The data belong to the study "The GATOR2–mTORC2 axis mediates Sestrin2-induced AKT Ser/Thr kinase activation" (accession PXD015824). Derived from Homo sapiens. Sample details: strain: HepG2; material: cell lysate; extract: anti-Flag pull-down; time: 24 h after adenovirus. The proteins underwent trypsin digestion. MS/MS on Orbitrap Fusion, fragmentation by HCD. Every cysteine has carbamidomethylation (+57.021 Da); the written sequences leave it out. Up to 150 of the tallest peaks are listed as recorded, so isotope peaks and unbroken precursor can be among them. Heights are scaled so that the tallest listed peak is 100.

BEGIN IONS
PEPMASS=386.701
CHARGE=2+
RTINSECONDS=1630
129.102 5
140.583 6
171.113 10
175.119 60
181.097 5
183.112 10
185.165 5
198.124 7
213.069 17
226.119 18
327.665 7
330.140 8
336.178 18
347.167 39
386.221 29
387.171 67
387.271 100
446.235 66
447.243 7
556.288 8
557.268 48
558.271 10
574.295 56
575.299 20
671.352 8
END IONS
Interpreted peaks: 171.113 (a2) | 175.119 (y1) | 181.097 (b2-H2O) | 198.124 (internal PQ-CO) | 226.119 (internal PQ) | 327.665 (y6-NH3++) | 330.140 (y3-NH3) | 336.178 (y6++) | 347.167 (y3) | 446.235 (y4) | 447.243 (y4 M+1) | 556.288 (y5-H2O) | 557.268 (y5-NH3) | 558.271 (y5-NH3 M+1) | 574.295 (y5) | 575.299 (y5 M+1) | 671.352 (y6)
Interpretation: TPQVGDR, 0.99
PTMs: none | Elemental formula: C31H53N11O12 | Monoisotopic mass: 771.3875 Da | Bonds covered: 5 of 6 | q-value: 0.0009 | Species: Homo sapiens